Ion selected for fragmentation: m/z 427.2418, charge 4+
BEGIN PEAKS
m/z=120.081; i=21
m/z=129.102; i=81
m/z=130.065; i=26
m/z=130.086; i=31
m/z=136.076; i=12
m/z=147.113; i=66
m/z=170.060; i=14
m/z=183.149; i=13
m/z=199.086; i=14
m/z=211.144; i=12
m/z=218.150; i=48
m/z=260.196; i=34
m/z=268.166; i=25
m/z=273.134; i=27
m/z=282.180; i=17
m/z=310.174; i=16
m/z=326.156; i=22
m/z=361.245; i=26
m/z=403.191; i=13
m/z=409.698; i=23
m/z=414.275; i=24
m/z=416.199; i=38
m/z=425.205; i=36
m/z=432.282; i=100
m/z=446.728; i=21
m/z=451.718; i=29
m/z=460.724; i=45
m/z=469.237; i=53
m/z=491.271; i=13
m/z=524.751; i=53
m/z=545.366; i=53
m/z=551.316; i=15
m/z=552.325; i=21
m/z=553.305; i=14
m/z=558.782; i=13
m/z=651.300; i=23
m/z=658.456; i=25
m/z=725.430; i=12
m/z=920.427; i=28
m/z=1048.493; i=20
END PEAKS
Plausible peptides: {"KAGPHC[Carbamidomethyl]PTAQLIATLK": "99%"}
Mods: carbamidomethylation on C6; Elemental formula: C75H128N22O21S; Calculated mass: 1704.9345 Da; Error: +2.1 ppm; Intensity explained: 65%; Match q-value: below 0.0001; Peptide ends: one end was not made by the enzyme
Fragment ions:
- 147.113: y(1)
- 260.196: y(2)
- 361.245: y(3)
- 432.282: y(4)
- 545.366: y(5)
- 658.456: y(6)
- 491.271: b(5)
- 651.300: b(6)
- 326.156: b(6)(2+)
- 425.205: b(8)(2+)
- 920.427: b(9)
- 460.724: b(9)(2+)
- 1048.493: b(10)
- 524.751: b(10)(2+)
- 129.102: y(1)-H2O
- 130.086: y(1)-NH3
- 414.275: y(4)-H2O
- 120.081: b(3)-H2O(2+)
- 416.199: b(8)-H2O(2+)
- 451.718: b(9)-H2O(2+)

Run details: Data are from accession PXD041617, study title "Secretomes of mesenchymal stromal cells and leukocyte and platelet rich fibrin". The sample comes from Homo sapiens. Sample conditions: material: L-PRF conditioned medium; extract: conditioned medium, 3 kDa ultrafiltration. Peptides were produced with trypsin as the protease. The instrument in this experiment was LTQ Orbitrap Elite; ions were fragmented by HCD.